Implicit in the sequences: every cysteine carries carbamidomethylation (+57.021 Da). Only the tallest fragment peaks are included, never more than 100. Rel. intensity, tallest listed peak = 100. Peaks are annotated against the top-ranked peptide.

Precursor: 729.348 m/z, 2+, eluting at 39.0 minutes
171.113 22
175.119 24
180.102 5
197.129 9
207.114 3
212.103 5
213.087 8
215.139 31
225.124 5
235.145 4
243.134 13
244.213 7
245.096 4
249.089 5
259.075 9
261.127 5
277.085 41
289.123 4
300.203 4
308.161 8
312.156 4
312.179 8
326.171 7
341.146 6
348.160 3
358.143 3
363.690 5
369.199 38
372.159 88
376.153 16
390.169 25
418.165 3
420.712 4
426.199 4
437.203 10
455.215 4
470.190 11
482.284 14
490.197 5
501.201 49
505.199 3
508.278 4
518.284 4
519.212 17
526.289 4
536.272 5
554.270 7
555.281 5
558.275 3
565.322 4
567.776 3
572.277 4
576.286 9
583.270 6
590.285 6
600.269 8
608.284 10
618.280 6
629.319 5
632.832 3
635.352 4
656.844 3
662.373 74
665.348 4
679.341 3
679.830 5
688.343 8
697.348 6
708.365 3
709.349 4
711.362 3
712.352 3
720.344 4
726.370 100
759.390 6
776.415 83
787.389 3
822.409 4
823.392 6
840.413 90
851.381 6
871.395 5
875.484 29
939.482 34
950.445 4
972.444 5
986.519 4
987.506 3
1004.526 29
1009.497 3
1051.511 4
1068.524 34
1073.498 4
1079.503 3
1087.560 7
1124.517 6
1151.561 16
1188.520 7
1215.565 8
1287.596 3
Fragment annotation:
- y1 +R, 175.119
- y2 +H, 312.179
- y3 +G, 369.199
- y4 +I, 482.284
- y5 +M[Oxidation], 629.319
- y6 +P, 726.370
- y6²⁺, 363.690
- y7 +N, 840.413
- y7²⁺, 420.712
- y8 +V, 939.482
- y9 +E, 1068.524
- y10 +M[Oxidation], 1215.565
- y10²⁺, 608.284
- b2 +EL, 243.134
- b3 +M[Oxidation], 390.169
- b4 +E, 519.212
- b5 +V, 618.280
- y5-CH4SO, 565.322
- y6-CH4SO, 662.373
- y6-NH3, 709.349
- y7-CH4SO, 776.415
- y7-NH3, 823.392
- y8-CH4SO, 875.484
- y9-CH4SO, 1004.526
- y10-CH4SO, 1151.561
- y10-CH4SO²⁺, 576.286
- b2-H2O, 225.124
- b3-CH4SO, 326.171
- b3-H2O, 372.159
- b4-CH4SO, 455.215
- b4-H2O, 501.201
- b5-H2O, 600.269
- a2, 215.139
- a5, 590.285
- prec-CH4SO²⁺, 697.348
- prec-H2O²⁺, 720.344
- internal IG, 171.113
- internal NP, 212.103
- internal PM[Oxidation], 245.096
- internal M[Oxidation]E-CO, 249.089
- internal M[Oxidation]E-H2O, 259.075
- internal LM[Oxidation], 261.127
- internal M[Oxidation]E, 277.085
- internal M[Oxidation]EV-H2O, 358.143
- internal M[Oxidation]EV, 376.153
- internal M[Oxidation]EVN, 490.197
Interpretation: ELM[Oxidation]EVNPM[Oxidation]IGHR
Est. probability: 0.99
Alternatives: none close
Modifications: oxidation on M3 and oxidation on M8; Calculated monoisotopic mass: 1456.6803 Da; Explained intensity: 80%; Cleavages seen: 10 of 11; Protein match: Pyruvate, phosphate dikinase (PPDK, P37213); Protein's organism: Entamoeba histolytica

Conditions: The specimen is from Entamoeba histolytica HM-1:IMSS. Sample conditions: strain: HM-1:IMSS; material: trophozoites; genotype: empty vector (pEhEx-HA mock); treatment: DSP crosslinking; medium: BIS medium; extract: anti-HA co-immunoprecipitation eluate. Cleavage enzyme: trypsin. Acquired on Orbitrap Fusion Lumos.